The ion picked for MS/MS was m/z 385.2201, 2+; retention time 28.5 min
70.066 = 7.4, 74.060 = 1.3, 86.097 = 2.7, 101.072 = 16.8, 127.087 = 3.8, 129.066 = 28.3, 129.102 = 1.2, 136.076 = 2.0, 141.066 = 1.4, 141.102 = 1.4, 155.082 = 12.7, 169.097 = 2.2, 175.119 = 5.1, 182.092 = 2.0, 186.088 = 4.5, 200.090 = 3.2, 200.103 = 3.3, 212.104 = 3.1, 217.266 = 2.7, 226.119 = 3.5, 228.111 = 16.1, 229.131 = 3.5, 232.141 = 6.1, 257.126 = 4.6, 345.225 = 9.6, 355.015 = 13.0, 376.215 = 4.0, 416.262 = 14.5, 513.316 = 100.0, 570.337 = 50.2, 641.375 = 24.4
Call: QAGPALGR
How sure: 99%
Also possible: n/a
Theoretical neutral mass: 768.4242 Da | Explained intensity: 86% | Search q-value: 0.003 | Measured neutral mass: 768.426 Da | Order not fixed by the main ion series: none
Fragment assignments: {"70.066": "immonium P", "86.097": "immonium L/I", "101.072": "a1", "127.087": "internal-GP-CO", "129.066": "internal-AG", "141.102": "internal-PA-CO", "155.082": "internal-GP", "169.097": "internal-PA", "175.119": "y1", "182.092": "b2-H2O", "200.103": "b2", "226.119": "internal-AGP", "229.131": "a3", "232.141": "y2", "257.126": "b3", "345.225": "y3", "376.215": "prec-H2O++", "416.262": "y4", "513.316": "y5", "570.337": "y6", "641.375": "y7"}

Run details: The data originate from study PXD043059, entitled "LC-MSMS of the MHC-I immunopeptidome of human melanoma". The specimen is from Homo sapiens. Sample conditions: extract: MHC class I immunoprecipitated peptides. Prep note: protease digestion skipped. What were the spectra measured on? orbitrap.